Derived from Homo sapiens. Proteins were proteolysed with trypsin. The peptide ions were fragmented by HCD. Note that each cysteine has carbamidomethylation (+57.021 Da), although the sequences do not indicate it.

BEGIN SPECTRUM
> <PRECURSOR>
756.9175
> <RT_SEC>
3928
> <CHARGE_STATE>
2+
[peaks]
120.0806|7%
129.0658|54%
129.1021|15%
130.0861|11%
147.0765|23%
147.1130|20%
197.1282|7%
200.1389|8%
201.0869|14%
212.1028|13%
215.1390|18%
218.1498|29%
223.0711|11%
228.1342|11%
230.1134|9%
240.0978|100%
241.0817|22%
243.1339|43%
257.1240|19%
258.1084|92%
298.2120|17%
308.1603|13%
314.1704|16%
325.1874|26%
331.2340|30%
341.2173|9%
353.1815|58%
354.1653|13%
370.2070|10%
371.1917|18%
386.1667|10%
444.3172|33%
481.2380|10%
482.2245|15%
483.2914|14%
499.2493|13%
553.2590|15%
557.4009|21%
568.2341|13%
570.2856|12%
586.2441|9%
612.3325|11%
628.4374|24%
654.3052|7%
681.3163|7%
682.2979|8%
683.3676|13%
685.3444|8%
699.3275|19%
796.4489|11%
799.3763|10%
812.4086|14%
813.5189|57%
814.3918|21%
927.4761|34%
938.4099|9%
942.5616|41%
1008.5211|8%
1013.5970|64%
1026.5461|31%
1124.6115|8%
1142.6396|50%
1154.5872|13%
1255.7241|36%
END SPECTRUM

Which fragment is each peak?
y1 +K: 147.11
y2 +A: 218.15
y3 +L: 331.23
y4 +L: 444.32
y5 +L: 557.40
y6 +A: 628.44
y8 +GQ: 813.52
y9 +E: 942.56
y10 +A: 1013.60
y11 +E: 1142.64
y12 +L: 1255.72
b2 +EQ: 258.11
b3 +L: 371.19
y1-H2O: 129.10
y1-NH3: 130.09
y2-H2O: 200.14
b2-H2O: 240.10
b2-NH3: 241.08
b3-H2O: 353.18
b3-NH3: 354.17
b4-H2O: 482.22
b5-H2O: 553.26
b6-H2O: 682.30
a2: 230.11
internal-EA: 201.09
internal-LE-CO: 215.14
internal-LE: 243.13
internal-GQA: 257.12
internal-ALL: 298.21
internal-LEA: 314.17
internal-GQAL: 370.21
internal-AEGQ: 386.17

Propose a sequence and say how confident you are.
#1 EQLEAEGQALLLAK (99%)

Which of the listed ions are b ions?
b2 and b3.

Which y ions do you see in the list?
y1, y2, y3, y4, y5, y6, y8, y9, y10, y11 and y12.